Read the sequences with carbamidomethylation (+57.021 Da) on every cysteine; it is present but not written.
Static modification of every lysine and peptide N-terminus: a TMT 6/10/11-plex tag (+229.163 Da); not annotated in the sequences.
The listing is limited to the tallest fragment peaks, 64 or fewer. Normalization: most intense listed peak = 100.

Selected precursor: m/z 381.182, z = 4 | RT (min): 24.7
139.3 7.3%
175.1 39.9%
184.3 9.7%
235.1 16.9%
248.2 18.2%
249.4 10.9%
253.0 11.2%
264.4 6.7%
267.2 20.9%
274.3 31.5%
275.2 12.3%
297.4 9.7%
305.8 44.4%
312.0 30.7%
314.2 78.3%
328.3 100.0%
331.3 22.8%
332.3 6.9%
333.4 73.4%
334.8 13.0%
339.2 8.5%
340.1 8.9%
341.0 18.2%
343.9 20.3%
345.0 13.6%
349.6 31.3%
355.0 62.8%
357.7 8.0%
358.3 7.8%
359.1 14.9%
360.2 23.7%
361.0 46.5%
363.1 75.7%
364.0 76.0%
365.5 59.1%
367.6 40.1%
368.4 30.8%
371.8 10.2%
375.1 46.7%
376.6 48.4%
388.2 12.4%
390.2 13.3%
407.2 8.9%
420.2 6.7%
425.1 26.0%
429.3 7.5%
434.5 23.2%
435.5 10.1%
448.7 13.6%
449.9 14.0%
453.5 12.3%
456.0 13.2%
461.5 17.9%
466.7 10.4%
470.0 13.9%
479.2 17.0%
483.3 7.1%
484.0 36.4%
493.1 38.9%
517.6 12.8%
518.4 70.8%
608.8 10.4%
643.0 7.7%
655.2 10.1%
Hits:
* CQHDPHDEVR (95%)
PTMs: only the fixed ones; Matched intensity: 17%; Cleavages seen: 3 of 9; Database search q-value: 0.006; Source protein: Coatomer subunit gamma (PAPYR_2264, A0ABQ8UPY7); Location: 625-634; Species: Paratrimastix pyriformis; Measured neutral mass: 1520.699 Da
Matched peaks:
175.1	y1+
274.3	y2+
328.3	y5++ or b3++
390.2	b1+
434.5	y7++ or b5++
518.4	y4+ or b2+

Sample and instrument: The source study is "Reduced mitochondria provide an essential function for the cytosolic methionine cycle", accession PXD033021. Sampled organism(s): Paratrimastix pyriformis. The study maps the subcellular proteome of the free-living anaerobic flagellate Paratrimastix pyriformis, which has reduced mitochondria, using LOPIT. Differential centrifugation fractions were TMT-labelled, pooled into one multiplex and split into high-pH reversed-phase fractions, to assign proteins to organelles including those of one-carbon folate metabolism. The sample: material: cells; tmt channels: differential centrifugation subcellular fractions (LOPIT). Enzymatic digestion was performed using trypsin. Spectra from Orbitrap Fusion, fragmentation method CID. Low-resolution MS/MS; allow 0.5 m/z on fragment masses.